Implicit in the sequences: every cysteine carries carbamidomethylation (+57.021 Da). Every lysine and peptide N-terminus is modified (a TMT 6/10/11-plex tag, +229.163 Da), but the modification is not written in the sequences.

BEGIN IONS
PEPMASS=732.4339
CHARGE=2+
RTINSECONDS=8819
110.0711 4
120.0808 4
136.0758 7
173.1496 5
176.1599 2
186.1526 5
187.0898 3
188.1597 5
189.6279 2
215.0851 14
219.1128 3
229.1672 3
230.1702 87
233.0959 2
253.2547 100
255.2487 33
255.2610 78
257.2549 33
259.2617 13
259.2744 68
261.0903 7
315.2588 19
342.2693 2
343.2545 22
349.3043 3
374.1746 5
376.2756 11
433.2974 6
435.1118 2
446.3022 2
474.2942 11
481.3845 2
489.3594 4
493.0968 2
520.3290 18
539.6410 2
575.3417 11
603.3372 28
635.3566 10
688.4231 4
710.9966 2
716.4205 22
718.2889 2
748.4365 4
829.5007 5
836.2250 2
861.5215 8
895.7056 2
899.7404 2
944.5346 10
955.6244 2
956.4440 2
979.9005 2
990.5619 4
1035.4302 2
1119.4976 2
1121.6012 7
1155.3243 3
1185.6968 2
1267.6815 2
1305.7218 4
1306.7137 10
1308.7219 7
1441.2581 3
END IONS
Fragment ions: 376.2756 y1; 433.2974 y2; 520.3290 y3; 635.3566 y4; 748.4365 y5; 861.5215 y6; 990.5619 y7; 1121.6012 y8; 343.2545 b1; 474.2942 b2; 603.3372 b3; 716.4205 b4; 829.5007 b5; 944.5346 b6; 315.2588 a1; 446.3022 a2; 575.3417 a3; 688.4231 a4; 374.1746 int. MEL; 230.1702 cleaved tag
Potential peptides:
#1 IMELIDSGK | 99%
PTMs: only the fixed ones; Elemental formula: C59[13C]8H116N12[15N]2O19S; Intensity explained: 39%; Backbone bonds with an ion: 8 of 8; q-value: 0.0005; Source protein: Omega-crystallin (MGAL_10B023521, A0A8B6GKQ4); Residues the ladder does not order: none

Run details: Organism(s): Mytilus galloprovincialis. The digest was prepared with trypsin. Instrument = LTQ Orbitrap Elite.